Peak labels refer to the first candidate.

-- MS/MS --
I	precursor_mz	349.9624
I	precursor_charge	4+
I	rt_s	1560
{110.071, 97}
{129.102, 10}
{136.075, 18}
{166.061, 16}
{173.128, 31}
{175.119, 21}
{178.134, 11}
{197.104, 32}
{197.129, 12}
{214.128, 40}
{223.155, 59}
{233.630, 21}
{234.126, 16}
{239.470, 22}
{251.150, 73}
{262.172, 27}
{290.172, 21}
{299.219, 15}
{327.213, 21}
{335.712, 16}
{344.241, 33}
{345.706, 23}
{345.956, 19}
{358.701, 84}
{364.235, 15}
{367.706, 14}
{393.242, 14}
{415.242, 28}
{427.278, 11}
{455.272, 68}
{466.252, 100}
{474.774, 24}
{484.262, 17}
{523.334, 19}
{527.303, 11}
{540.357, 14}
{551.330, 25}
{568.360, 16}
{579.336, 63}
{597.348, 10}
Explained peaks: no assignments
Putative peptide: unknown
Precursor neutral mass: 1395.820 Da

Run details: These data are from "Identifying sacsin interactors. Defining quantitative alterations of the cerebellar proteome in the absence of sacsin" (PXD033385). The study's record names Homo sapiens and Mus musculus. Recorded for this sample: strain: C57BL/6; material: cerebellum; genotype: Sacs knockout; extract: whole tissue lysate (8 M urea); method: Orbitrap Exploris 480. Enzyme used for proteolysis: trypsin. MS/MS fragmentation: HCD.